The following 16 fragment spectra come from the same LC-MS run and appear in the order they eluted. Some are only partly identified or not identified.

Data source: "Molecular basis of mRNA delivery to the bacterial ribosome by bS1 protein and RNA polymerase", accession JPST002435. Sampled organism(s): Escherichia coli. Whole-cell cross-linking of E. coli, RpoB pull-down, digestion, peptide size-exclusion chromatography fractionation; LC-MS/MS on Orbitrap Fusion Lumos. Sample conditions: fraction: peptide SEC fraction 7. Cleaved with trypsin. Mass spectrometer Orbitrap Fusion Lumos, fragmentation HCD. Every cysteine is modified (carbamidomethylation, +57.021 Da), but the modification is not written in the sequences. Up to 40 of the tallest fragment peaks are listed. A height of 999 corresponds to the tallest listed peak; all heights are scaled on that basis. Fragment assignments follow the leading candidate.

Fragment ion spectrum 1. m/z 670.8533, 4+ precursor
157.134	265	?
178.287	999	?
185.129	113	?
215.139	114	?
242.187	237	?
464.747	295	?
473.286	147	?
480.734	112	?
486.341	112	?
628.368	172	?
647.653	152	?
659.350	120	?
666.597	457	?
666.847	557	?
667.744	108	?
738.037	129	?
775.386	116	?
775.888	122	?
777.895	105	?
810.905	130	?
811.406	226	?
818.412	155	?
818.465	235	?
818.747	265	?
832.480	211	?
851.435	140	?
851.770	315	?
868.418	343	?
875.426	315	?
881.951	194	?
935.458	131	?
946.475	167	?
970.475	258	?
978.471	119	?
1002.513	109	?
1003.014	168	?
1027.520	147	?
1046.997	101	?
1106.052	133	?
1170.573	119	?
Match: none found
Observed mass: 2679.384 Da

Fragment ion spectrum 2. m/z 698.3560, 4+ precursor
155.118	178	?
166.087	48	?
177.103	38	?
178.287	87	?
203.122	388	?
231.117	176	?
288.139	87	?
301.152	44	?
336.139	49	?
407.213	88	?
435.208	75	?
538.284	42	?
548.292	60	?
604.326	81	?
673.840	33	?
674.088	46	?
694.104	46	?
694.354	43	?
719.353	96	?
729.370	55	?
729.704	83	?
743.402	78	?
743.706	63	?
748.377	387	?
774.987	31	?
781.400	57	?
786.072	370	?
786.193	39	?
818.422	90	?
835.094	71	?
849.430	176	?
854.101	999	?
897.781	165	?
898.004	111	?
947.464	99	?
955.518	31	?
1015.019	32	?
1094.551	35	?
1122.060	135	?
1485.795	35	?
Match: none found
Observed mass: 2789.395 Da

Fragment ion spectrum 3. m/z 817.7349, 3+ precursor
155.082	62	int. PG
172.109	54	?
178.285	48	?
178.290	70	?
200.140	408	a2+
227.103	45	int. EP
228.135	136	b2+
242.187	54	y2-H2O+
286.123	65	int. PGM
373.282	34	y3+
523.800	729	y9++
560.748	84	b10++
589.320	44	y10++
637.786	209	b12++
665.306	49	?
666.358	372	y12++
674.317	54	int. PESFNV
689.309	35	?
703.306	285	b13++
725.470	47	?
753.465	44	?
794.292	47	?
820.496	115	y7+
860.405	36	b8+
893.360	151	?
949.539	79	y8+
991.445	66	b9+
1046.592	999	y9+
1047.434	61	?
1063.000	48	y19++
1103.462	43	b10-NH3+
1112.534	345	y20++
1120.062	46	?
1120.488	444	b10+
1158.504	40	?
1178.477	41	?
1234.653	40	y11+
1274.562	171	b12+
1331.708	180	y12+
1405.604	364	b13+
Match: NIVD[Dehydrated]GNHQMEPGMPESFNVLLK (likely)
Observed mass: 2450.183 Da

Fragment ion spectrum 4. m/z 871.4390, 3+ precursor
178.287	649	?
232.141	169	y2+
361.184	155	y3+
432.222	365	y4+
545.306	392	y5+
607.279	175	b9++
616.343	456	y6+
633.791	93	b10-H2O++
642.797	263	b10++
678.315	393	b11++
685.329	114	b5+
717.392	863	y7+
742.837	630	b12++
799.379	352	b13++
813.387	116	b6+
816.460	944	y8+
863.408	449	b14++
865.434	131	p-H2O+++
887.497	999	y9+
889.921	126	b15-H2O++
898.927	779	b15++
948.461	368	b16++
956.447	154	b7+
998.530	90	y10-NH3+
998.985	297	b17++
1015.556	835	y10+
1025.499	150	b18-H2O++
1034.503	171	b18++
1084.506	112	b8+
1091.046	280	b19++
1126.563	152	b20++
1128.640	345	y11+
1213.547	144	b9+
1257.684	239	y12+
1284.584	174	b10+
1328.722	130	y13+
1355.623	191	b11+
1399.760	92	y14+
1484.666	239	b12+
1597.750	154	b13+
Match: ERQE[Methyl]QQE[Methyl]QEAAELQAVTAIAEGR (unlikely); alternatively E[Methyl]RQEQQE[Methyl]QEAAELQAVTAIAEGR (unlikely); alternatively ER[Methyl]QEQQE[Methyl]QEAAELQAVTAIAEGR (unlikely)
These differ only in where the modification sits.
Species: Escherichia coli
Observed mass: 2611.295 Da

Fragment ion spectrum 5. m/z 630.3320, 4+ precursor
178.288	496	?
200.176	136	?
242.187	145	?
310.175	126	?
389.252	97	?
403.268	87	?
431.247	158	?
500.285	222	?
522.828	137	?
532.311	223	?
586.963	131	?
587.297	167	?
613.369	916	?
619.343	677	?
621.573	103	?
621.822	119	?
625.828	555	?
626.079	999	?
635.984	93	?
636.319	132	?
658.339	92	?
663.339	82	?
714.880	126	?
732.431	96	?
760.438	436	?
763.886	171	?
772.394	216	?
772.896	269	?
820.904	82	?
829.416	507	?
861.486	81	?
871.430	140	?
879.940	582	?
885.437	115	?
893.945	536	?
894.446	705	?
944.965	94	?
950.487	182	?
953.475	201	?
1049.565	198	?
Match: no peptide assigned
Observed mass: 2517.299 Da

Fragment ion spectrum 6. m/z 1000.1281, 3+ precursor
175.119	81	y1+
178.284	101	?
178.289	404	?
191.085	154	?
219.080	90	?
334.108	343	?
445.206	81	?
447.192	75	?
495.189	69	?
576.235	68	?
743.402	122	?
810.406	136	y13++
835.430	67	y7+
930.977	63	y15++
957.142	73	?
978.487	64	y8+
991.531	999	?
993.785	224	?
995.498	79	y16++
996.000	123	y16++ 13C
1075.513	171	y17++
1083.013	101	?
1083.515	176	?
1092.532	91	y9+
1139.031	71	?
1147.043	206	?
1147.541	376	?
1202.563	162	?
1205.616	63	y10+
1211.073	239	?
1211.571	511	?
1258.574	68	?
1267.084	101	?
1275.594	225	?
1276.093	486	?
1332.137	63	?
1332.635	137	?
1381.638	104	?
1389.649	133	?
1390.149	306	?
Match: SM[Oxidation]DLEQECEQLREELNE[Methyl]TNSETKR (unlikely)
Observed mass: 2997.362 Da

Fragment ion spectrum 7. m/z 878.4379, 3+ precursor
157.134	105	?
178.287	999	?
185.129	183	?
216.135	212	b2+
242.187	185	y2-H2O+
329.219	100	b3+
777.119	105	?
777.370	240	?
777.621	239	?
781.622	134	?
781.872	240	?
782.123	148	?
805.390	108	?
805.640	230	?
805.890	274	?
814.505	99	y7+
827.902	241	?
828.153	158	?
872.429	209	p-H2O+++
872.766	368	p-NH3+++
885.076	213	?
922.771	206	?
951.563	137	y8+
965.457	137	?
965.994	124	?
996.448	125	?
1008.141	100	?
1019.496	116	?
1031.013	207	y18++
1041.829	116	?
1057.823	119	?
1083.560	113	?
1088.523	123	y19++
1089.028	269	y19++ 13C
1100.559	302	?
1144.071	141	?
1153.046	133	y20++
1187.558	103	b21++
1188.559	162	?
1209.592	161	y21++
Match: SKLEN[Deamidated]MFANMTEGEVHEVNIVLK (likely); alternatively SKLENMFAN[Deamidated]MTEGEVHEVNIVLK (unlikely)
These differ only in where the modification sits.
Species: Escherichia coli
Observed mass: 2632.292 Da

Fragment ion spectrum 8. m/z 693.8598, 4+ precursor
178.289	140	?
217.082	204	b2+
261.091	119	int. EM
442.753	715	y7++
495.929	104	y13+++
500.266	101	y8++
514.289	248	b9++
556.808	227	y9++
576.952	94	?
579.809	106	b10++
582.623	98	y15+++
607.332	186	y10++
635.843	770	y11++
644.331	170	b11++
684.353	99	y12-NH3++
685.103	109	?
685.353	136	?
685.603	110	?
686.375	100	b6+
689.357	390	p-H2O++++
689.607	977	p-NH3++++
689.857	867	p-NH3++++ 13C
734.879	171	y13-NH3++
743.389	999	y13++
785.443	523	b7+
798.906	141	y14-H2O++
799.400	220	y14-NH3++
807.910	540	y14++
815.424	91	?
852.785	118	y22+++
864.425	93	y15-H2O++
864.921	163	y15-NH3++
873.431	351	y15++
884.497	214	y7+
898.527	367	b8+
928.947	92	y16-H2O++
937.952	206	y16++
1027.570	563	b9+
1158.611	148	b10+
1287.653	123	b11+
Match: TDLDKLVIEMETNGTIDPEE[Methyl]AIRR (unlikely); alternatively TDLDKLVIEMETNGTIDPE[Methyl]EAIRR (unlikely); alternatively TDLDKLVIEMETNGTIDPEEAIR[Methyl]R (unlikely)
These differ only in where the modification sits.
Species: Escherichia coli
Observed mass: 2771.410 Da

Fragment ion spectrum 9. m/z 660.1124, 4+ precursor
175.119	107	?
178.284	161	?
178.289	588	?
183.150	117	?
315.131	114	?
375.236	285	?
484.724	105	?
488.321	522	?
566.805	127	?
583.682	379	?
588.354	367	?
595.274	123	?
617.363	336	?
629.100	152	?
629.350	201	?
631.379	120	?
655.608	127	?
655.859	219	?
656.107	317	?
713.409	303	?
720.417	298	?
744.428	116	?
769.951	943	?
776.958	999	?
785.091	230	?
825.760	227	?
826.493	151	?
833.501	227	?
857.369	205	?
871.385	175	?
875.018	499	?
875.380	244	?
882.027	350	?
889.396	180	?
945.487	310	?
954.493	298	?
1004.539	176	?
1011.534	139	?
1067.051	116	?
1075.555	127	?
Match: no reliable match
Observed mass: 2636.420 Da

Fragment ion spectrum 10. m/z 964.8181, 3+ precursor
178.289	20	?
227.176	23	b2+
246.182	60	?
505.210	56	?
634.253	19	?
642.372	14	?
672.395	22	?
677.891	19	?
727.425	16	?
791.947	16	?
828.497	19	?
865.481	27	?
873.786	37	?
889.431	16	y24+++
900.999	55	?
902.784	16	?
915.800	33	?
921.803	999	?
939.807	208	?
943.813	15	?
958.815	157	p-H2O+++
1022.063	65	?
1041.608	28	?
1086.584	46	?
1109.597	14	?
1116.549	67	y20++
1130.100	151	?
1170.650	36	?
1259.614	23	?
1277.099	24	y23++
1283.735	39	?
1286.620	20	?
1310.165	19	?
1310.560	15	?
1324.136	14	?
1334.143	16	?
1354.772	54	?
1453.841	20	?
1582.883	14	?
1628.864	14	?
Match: ILLSSM[Oxidation]PGCAVTEVE[Methyl]IDGVLHE[Methyl]YSTK (unlikely); alternatively ILLSSM[Oxidation]PGCAVTE[Methyl]VEIDGVLHE[Methyl]YSTK (unlikely); alternatively ILLSSM[Oxidation]PGCAVTE[Methyl]VE[Methyl]IDGVLHEYSTK (unlikely)
These differ only in where the modification sits.
Observed mass: 2891.432 Da

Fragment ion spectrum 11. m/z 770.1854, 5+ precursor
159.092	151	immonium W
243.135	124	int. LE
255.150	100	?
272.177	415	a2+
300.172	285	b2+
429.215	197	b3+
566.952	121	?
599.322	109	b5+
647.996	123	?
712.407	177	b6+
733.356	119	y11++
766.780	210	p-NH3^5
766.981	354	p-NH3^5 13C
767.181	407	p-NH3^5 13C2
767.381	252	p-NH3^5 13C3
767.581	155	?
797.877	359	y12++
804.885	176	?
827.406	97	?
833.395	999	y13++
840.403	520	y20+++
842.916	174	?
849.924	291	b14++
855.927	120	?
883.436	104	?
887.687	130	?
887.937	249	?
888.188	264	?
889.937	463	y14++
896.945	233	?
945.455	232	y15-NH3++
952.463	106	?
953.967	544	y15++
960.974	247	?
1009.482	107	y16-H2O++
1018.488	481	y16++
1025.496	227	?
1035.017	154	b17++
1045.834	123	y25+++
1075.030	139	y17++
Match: WLELGLTDEE[Methyl]KQNQLEQLAEQYDELKHEFEK (unlikely); alternatively WLELGLTDE[Methyl]EKQNQLEQLAEQYDELKHEFEK (unlikely); alternatively WLELGLTD[Methyl]EEKQNQLEQLAEQYDELKHEFEK (unlikely)
These differ only in where the modification sits.
Observed mass: 3845.891 Da

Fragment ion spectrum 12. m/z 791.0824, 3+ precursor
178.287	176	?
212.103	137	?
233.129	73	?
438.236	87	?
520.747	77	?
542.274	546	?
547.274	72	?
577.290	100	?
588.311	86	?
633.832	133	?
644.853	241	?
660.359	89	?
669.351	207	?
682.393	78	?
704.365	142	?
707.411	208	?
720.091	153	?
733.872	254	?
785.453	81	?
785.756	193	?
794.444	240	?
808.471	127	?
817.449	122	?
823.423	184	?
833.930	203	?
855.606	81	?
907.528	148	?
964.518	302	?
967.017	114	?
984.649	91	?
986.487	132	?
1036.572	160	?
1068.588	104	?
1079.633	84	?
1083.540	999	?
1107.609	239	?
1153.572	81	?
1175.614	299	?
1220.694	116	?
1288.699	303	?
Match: no reliable match
Observed mass: 2370.225 Da

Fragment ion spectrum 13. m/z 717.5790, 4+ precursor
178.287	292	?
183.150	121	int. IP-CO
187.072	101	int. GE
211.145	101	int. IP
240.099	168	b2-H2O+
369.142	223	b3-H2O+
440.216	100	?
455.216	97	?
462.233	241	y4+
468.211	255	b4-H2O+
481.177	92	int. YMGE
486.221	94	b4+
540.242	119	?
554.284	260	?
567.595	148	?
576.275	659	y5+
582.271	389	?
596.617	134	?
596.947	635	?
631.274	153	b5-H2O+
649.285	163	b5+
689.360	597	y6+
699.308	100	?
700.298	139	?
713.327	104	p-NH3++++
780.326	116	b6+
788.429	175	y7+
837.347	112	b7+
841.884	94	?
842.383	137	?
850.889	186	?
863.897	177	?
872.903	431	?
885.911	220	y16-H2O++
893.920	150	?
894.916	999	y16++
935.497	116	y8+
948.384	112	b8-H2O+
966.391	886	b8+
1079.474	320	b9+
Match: EQEVYMGEIPLMTDNGTFVINGTER and an aluminium ion in place of three protons (+23.958 Da), position not fixed by the fragments (possible)
Observed mass: 2866.287 Da

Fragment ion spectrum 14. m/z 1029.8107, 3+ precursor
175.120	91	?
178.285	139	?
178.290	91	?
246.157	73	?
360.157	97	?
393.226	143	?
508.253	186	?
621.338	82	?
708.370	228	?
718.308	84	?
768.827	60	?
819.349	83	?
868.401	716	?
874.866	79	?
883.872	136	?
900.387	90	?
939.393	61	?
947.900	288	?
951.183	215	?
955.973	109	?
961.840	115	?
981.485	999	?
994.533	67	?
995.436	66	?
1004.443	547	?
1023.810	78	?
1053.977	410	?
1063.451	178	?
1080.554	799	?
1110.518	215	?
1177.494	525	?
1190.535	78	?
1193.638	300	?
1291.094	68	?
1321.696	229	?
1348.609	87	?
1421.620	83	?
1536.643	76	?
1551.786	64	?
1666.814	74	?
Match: unknown
Observed mass: 3086.410 Da

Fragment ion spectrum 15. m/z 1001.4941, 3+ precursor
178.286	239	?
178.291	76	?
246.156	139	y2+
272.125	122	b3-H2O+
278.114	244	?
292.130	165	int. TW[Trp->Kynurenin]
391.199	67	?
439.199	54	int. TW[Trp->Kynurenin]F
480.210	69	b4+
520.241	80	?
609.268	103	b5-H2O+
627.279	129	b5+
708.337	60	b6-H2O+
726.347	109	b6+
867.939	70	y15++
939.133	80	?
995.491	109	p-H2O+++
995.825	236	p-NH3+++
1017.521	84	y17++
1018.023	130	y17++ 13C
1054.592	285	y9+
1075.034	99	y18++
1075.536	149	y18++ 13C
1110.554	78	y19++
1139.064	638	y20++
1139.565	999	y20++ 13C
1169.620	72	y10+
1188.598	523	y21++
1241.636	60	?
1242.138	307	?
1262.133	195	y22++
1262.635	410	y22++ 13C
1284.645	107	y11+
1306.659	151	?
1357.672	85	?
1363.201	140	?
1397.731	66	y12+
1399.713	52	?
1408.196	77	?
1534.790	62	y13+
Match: STTW[Trp->Kynurenin]FVGADWLAEHIDDPEIQIIDAR (probable)
Mods: oxidation to kynurenine on W4
Species: Escherichia coli
Observed mass: 3001.460 Da

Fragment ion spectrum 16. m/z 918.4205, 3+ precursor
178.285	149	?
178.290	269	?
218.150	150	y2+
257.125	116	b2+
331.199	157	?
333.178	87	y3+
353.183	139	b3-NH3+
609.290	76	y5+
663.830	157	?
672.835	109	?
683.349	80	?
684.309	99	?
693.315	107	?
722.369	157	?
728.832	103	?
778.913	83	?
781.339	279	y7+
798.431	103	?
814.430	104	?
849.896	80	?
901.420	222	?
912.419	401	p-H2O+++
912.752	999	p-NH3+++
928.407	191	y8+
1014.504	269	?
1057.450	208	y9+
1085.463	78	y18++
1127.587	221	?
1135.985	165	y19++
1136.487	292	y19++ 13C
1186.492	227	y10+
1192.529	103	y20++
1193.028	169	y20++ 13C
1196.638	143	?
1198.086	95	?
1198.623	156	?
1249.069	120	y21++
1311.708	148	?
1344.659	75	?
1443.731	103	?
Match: QQILTEEQYLDALEEFGDEFDAK with a sodium ion in place of a proton (+21.982 Da) (unlocalised) (probable)
Species: Escherichia coli
Observed mass: 2752.240 Da